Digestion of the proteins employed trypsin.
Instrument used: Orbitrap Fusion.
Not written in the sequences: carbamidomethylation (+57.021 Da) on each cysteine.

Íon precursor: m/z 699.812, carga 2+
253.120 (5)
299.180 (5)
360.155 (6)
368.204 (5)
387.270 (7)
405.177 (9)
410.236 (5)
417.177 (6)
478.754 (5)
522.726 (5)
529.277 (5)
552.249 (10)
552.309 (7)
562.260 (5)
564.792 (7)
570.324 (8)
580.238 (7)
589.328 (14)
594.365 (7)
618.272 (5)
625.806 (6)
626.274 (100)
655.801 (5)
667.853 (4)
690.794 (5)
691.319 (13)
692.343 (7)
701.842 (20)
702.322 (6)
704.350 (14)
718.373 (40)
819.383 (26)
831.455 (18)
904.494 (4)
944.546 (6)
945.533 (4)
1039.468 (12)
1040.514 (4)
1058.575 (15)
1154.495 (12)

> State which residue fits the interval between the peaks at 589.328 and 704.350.
The spacing comes out at 115.022. That corresponds to aspartate (D), residue mass 115.027.

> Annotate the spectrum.
- 387.270: y(3) +VIR
- 589.328: y(5) +SD
- 704.350: y(6) +D
- 819.383: y(7) +D
- 1039.468: y(9) +GY
- 1154.495: y(10) +D
- 626.274: y(11)(2+) +P
- 360.155: b(3) +FPD
- 417.177: b(4) +G
- 580.238: b(5) +Y

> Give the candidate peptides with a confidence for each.
1. FPDGYDDSDVIR: near certain

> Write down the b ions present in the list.
b3, b4 and b5.

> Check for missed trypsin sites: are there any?
No.

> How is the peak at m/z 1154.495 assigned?
m/z 1154.495 corresponds to y(10), i.e. the last 10 residues (DGYDDSDVIR), charge 1+.

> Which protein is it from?
DNA primase (BB050_03720, A0A1G5FPZ4, Flavobacterium anhuiense), residues 23 to 34.